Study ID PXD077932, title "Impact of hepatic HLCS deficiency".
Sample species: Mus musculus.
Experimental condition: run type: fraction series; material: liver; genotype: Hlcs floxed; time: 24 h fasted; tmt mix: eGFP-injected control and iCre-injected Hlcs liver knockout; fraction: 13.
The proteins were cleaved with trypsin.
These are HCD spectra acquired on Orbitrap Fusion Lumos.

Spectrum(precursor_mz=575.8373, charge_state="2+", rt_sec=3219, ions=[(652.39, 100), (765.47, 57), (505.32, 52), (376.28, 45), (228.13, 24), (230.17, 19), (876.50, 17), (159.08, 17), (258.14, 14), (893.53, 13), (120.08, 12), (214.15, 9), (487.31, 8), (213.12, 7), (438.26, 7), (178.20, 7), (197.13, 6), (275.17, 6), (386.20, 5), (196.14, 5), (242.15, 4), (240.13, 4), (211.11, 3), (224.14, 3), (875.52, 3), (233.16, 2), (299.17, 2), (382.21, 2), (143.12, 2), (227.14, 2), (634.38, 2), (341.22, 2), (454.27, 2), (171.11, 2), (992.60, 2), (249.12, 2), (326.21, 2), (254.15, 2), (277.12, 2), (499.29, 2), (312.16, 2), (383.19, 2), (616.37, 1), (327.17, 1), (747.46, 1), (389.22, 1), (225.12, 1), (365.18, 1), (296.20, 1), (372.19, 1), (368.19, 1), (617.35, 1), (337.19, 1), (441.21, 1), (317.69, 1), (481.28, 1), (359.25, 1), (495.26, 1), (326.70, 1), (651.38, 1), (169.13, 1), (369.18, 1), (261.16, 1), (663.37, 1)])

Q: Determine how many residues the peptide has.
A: Residues: 8.

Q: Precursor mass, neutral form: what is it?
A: 1149.660 Da; that is (m/z − 1.00728) times 2.

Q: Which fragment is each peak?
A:
376.28  y1 +K[TMT6plex]
505.32  y2 +E
652.39  y3 +F
765.47  y4 +L
893.53  y5 +Q
992.60  y6 +V
159.08  b2 +SA
258.14  b3 +V
386.20  b4 +Q
499.29  b5 +L
359.25  y1-NH3
487.31  y2-H2O
634.38  y3-H2O
747.46  y4-H2O
875.52  y5-H2O
876.50  y5-NH3
438.26  y5-H2O++
240.13  b3-H2O
368.19  b4-H2O
369.18  b4-NH3
481.28  b5-H2O
143.12  internal-AV-CO
171.11  internal-AV
214.15  internal-QL-CO
228.13  internal-VQ
233.16  internal-LF-CO
242.15  internal-QL
249.12  internal-FE-CO
261.16  internal-LF
277.12  internal-FE
299.17  internal-AVQ
341.22  internal-VQL
389.22  internal-QLF
120.08  imm. F
230.17  intact tag

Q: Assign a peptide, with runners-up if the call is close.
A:
1. SAVQLFEK[TMT6plex] (99%)

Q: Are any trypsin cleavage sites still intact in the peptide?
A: Zero.

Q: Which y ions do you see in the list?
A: y1, y2, y3, y4, y5 and y6.

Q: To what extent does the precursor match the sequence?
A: Error in ppm: +0.3 (calculated m/z 575.8371).